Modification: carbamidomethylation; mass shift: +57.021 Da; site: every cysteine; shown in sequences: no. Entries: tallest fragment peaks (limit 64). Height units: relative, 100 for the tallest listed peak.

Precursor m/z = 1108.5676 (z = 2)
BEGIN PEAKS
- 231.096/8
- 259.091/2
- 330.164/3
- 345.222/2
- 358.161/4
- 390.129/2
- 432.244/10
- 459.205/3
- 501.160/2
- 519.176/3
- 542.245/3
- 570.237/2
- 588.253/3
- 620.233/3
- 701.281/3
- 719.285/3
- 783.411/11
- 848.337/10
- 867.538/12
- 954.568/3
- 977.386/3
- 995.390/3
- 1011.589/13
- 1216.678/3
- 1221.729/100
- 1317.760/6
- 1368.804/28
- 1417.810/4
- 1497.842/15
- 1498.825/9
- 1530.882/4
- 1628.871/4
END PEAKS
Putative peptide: TEVEEMEFPLGSPLQLAVAR, probability 0.99
Mods: none
Calculated mass: 2215.1195 Da
Stretches of unproven order: T1-E2, P9-L10, P13-A17, V18-R20
Assignments: 345.222: y3 | 867.538: y8 | 954.568: y9 | 1011.589: y10 | 1221.729: y12 | 1368.804: y13 | 1497.842: y14 | 1628.871: y15 | 231.096: b2 | 330.164: b3 | 459.205: b4 | 588.253: b5 | 719.285: b6 | 848.337: b7 | 995.390: b8 | 570.237: b5-H2O | 701.281: b6-H2O | 977.386: b8-H2O | 259.091: internal-EE | 358.161: internal-EVE | 390.129: internal-EEM | 519.176: internal-EEME

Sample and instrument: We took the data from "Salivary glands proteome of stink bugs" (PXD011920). Recorded for this sample: material: salivary glands (mature females); extract: soluble protein, trypsin digest. Protease: trypsin. MS/MS acquired on Q Exactive Plus.